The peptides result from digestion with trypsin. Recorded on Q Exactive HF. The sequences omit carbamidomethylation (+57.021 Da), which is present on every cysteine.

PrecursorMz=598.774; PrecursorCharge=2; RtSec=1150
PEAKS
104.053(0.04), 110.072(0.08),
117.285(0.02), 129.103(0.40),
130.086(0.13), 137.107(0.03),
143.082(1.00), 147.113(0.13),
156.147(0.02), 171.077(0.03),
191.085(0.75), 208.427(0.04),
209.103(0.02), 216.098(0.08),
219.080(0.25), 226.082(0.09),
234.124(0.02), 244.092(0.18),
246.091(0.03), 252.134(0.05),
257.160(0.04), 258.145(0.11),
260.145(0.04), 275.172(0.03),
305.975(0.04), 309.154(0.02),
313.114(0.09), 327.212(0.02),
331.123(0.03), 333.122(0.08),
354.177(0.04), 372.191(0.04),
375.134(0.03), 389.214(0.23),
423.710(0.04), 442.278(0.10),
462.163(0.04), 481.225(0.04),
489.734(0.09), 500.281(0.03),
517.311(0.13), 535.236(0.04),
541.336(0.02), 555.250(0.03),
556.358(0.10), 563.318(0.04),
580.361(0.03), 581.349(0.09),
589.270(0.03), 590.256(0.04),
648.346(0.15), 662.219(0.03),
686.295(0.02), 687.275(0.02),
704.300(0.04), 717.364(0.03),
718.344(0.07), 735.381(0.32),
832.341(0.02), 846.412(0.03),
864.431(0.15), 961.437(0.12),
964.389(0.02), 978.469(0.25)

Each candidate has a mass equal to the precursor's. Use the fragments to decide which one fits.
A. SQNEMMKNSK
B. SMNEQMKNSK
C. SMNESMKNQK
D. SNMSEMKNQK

C; SMNESMKNQK. Matches among the b and y ions: 3 for A, 9 for B, 13 for C and 8 for D.

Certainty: 99%
Fragment matches: Imm-M (104.053) | y1-H2O (129.103) | y1-NH3 (130.086) | y1 (147.113) | a2 (191.085) | internal-NE-CO (216.098) | b2 (219.080) | internal-NE-H2O (226.082) | internal-NE (244.092) | internal-MN (246.091) | y2-H2O (257.160) | y2-NH3 (258.145) | internal-MK (260.145) | y2 (275.172) | internal-NES-H2O (313.114) | internal-NES (331.123) | b3 (333.122) | y3-NH3 (372.191) | internal-MNE (375.134) | y3 (389.214) | y7-H2O(2+) (423.710) | b4 (462.163) | y8-NH3(2+) (481.225) | y8(2+) (489.734) | y4-NH3 (500.281) | y4 (517.311) | y9(2+) (555.250) | p-NH3(2+) (590.256) | y5 (648.346) | b6-H2O (662.219) | y6-H2O (717.364) | y6-NH3 (718.344) | y6 (735.381) | y7-H2O (846.412) | y7 (864.431) | y8-NH3 (961.437) | y8 (978.469)